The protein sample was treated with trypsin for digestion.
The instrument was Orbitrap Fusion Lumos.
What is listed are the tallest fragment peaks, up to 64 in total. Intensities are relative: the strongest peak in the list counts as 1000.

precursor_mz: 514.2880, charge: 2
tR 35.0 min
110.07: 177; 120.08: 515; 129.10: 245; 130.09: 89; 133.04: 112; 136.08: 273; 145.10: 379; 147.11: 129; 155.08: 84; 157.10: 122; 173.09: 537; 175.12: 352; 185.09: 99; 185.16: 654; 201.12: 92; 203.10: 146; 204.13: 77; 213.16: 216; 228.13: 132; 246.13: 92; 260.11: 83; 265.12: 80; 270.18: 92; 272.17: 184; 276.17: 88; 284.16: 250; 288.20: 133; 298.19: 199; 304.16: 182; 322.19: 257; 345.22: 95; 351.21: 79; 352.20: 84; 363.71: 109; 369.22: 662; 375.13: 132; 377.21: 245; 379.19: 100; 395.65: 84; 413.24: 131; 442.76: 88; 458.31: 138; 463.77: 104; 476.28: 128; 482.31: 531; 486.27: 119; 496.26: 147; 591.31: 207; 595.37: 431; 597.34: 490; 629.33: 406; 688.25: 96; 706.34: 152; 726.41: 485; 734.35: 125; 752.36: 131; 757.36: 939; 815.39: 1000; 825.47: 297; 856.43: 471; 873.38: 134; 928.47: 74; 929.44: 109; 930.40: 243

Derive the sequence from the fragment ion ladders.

Precursor neutral mass is 1026.561 Da (m/z 514.2880, charge state 2+).

y series from the C-terminal end, starting value H2O + H+ (19.018):
y1 175.12: +156.10 = R
y3 345.22: +170.10 = perhaps A + V, or G + L/I (order unknown)
y4 458.31: +113.09 = L/I
y5 595.37: +137.06 = H
y6 726.41: +131.04 = M
y7 825.47: +99.06 = V
What remains between the final y ion and the whole peptide (MH+)? 202.10 = a mass that would fit T + T

Reading, N- to C-terminus: [gap 202.10]VMHL[gap 170.10]R (unresolved stretches are given as masses). Read L as L or I.

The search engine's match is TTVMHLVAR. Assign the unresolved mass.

Gap 202.10 -> TT (202.095)
Gap 170.10 -> VA (170.106)
Total: 1026.564 Da calculated, 1026.561 Da from the precursor.

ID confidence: firm, 99%
Explained peaks:
175.12: y1
345.22: y3
458.31: y4
595.37: y5
298.19: y5++
726.41: y6
363.71: y6++
825.47: y7
413.24: y7++
463.77: y8++
203.10: b2
185.09: b2-H2O
284.16: b3-H2O
110.07: immonium H